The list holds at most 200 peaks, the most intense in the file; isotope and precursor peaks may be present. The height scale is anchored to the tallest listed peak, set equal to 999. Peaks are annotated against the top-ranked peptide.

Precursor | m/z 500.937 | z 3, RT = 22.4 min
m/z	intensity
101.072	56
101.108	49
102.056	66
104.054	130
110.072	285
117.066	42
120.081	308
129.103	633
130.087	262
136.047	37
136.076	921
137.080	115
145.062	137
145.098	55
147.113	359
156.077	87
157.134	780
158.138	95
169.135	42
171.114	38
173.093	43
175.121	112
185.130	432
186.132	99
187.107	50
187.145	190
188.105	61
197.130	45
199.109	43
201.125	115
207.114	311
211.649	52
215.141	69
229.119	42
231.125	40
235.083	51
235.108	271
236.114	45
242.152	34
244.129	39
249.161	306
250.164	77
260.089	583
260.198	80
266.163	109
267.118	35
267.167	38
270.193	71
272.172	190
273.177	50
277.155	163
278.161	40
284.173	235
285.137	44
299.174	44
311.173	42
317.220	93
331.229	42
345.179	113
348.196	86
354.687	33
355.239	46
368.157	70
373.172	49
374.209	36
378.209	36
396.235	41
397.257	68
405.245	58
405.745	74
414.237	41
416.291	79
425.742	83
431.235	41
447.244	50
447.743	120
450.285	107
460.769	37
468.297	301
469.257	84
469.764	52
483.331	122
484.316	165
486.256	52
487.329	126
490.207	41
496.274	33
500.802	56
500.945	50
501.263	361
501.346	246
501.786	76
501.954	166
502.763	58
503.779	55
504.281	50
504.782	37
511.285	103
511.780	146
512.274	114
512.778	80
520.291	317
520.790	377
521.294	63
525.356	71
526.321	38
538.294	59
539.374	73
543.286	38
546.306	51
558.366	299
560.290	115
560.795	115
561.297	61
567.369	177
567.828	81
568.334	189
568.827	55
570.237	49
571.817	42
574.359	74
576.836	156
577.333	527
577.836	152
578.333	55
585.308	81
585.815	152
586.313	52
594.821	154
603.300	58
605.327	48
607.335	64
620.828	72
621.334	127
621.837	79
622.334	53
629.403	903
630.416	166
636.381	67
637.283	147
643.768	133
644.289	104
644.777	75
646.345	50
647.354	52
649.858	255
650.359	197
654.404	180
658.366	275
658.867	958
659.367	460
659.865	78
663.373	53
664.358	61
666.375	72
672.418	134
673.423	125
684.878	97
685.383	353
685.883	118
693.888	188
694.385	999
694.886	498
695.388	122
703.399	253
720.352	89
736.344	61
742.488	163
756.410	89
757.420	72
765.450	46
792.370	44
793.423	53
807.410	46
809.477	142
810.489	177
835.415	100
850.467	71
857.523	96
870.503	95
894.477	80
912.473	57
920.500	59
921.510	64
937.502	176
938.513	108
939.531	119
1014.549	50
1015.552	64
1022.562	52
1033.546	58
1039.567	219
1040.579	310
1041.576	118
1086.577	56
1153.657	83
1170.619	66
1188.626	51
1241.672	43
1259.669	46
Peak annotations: 147.11: y1+ +K, 538.29: y4+ +DLY, 666.38: y5+ +K, 765.45: y6+ +V, 607.34: y10++, 685.38: y11++ +R, 490.21: b4+, 637.28: b5+ +F, 736.34: b6+ +V, 835.42: b7+ +V, 129.10: y1-H2O+, 130.09: y1-NH3+, 101.11: imm K, 104.05: imm M, 120.08: imm F, 136.08: imm Y, 137.08: imm Y iso1, 685.88: y11++ iso1
Peptide: MRDSFVVKDLYK
Confidence in the match: 90%
Modified residues: none
Calculated monoisotopic mass: 1499.7806 Da
Intensity explained: 14%
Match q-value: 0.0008
Source protein: Protein FixC (DEACI_2543, A0A8S0VXG4)
Protein positions: 350-361
Organism: Acididesulfobacillus acetoxydans
Observed mass: 1499.789 Da
Residues whose order the peaks leave open: D3-S4, D9-Y11
Probable co-eluting peptide: IAYLTEHFKLHK [z=3] - 185.13: b2+, 284.17: y2+, 348.20: b3+, 397.26: y3+, 525.36: y4+, 672.42: y5+, 809.48: y6+, 1039.57: y8+

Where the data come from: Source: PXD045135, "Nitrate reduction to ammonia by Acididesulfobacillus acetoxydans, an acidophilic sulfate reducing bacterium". The sample material stems from Acididesulfobacillus acetoxydans. Recorded for this sample: strain: DSM 29876; material: cells; medium: anoxic basal medium with glycerol and yeast extract; time: mid-exponential phase; treatment: sulfate as electron acceptor (20 mM sulfate). Protein cleavage by trypsin. Instrument = Orbitrap Exploris 480; fragmentation = HCD.